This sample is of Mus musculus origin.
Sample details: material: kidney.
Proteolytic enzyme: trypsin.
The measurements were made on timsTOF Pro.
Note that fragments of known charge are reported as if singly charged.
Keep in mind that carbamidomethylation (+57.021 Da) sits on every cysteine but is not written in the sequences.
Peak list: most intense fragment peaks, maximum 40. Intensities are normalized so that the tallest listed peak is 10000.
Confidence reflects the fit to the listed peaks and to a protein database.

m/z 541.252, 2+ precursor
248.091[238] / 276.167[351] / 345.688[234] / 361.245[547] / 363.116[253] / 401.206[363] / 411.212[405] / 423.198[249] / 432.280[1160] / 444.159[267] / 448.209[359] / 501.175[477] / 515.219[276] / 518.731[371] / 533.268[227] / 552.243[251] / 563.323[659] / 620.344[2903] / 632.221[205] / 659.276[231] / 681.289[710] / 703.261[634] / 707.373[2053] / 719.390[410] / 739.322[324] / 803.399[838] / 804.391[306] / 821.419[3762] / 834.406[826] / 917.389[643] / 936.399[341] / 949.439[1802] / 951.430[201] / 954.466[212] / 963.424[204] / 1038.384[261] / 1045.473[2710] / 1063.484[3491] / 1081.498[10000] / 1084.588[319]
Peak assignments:
361.25	y2 +K[hydroxyisobutyryl]K
432.28	y3 +A
563.32	y4 +M
620.34	y5 +G
707.37	y6 +S
821.42	y7 +N
411.21	y7++
804.39	y7-NH3
444.16	b4-H2O
501.18	b5-H2O
632.22	b6-H2O
703.26	b7-H2O
917.39	b8-H2O
1081.50	prec
Potential peptides:
* EMNSGMAK[hydroxyisobutyryl]K	85%
* something else	15%
Modifications: hydroxyisobutyrylation on K8; Molecular formula: C43H76N12O16S2; Intensity explained: 60%; Protein: Solute carrier family 12 member 1 (Slc12a1, P55014); Organism: Mus musculus; Observed mass: 1080.489 Da